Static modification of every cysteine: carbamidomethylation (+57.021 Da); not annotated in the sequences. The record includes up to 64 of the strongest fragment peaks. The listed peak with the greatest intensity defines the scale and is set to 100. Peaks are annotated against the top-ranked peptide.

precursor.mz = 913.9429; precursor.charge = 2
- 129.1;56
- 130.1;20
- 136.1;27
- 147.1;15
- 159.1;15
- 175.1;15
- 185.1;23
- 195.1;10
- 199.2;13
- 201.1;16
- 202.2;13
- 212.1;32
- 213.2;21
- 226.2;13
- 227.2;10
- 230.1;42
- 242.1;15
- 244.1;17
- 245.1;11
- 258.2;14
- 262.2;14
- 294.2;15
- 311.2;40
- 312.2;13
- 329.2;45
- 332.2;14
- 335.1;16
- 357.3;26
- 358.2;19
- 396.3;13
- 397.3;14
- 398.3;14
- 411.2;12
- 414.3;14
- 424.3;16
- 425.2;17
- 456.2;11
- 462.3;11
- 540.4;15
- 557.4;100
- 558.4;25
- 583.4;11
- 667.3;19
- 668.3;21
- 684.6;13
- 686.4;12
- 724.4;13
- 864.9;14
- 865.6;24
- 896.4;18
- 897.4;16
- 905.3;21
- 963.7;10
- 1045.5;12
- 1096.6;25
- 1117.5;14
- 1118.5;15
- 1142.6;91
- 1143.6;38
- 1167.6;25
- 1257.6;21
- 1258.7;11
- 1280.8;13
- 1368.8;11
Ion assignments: y1 147.1, y3 332.2, y5 557.4, y6 686.4, y9 1045.5, y10 1142.6, y11 1257.6, b2 230.1, b3 329.2, y1-H2O 129.1, y2-NH3 258.2, b2-H2O 212.1, b3-H2O 311.2, b4-H2O 424.3, b4-NH3 425.2, b6-H2O 667.3, a4 414.3, b6-NH3 or y6-H2O 668.3, b8-NH3 or y8-H2O 896.4, precursor-H2O^2 905.3, y5 M+1 558.4, y10 M+1 1143.6, y11 M+1 1258.7
First choice: QTVIQDPMPMEPQGQK
Reliability: 99%
Calculated monoisotopic mass: 1825.8703 Da | Error: +0.5 ppm | Species: Homo sapiens | Measured neutral mass: 1825.871 Da

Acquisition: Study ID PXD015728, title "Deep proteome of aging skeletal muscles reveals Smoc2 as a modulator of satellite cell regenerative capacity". The origin of the sample is Homo sapiens. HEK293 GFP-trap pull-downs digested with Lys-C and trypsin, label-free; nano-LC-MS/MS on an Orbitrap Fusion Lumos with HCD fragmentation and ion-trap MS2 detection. Enzymatic digestion was performed using trypsin. Acquisition was done on Orbitrap Fusion Lumos. Low-resolution MS/MS; allow 0.5 m/z on fragment masses.